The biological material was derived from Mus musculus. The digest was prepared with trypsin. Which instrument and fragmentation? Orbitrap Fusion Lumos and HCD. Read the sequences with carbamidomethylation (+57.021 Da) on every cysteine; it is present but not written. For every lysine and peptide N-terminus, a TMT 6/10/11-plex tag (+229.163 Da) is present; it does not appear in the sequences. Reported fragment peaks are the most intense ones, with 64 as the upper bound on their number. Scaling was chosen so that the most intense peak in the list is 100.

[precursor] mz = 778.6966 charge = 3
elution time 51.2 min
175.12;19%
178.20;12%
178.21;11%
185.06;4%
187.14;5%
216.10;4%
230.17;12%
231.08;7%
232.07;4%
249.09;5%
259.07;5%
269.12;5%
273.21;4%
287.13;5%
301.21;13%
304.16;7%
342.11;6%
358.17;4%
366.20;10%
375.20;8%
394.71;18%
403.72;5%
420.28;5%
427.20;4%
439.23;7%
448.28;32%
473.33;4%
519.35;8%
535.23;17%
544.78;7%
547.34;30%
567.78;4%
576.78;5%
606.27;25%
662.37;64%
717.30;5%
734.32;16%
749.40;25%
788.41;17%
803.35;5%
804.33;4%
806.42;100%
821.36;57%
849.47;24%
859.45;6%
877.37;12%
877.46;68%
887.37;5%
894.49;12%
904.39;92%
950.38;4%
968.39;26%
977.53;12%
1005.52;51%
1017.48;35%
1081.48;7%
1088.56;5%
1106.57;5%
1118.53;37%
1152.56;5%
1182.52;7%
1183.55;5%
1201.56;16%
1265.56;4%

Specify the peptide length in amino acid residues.
19 residues.

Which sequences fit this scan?
- AFVDSGAQM(+15.99)TIM(+15.99)SQACAER 99%

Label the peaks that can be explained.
{"175.12": "y1", "216.10": "int. SQ", "230.17": "whole tag", "231.08": "int. M(+15.99)T-H2O", "232.07": "int. AC", "249.09": "int. M(+15.99)T", "273.21": "a1", "287.13": "y2-NH3", "301.21": "b1", "304.16": "y2", "358.17": "y3-NH3", "375.20": "y3", "420.28": "a2", "448.28": "b2", "519.35": "a3", "535.23": "y4", "547.34": "b3", "606.27": "y5", "662.37": "b4", "717.30": "y6-NH3", "734.32": "y6", "749.40": "b5", "788.41": "b6-H2O", "803.35": "y7-H2O", "804.33": "y7-NH3", "806.42": "b6", "821.36": "y7", "849.47": "a7", "859.45": "b7-H2O", "877.46": "b7", "904.39": "y8-CH4SO", "950.38": "y8-H2O", "968.39": "y8", "977.53": "a8", "1005.52": "b8", "1017.48": "y9-CH4SO", "1081.48": "y9", "1088.56": "b9-CH4SO", "1118.53": "y10-CH4SO", "1152.56": "b9", "1182.52": "y10", "1265.56": "y11-CH4SO"}

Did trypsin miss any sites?
No missed sites.

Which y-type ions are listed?
y1, y2, y3, y4, y5, y6, y7, y8, y9 and y10.

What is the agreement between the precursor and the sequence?
The m/z should be 778.6957 in theory, so the error is +1.1 ppm.

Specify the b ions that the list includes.
b1, b2, b3, b4, b5, b6, b7, b8 and b9.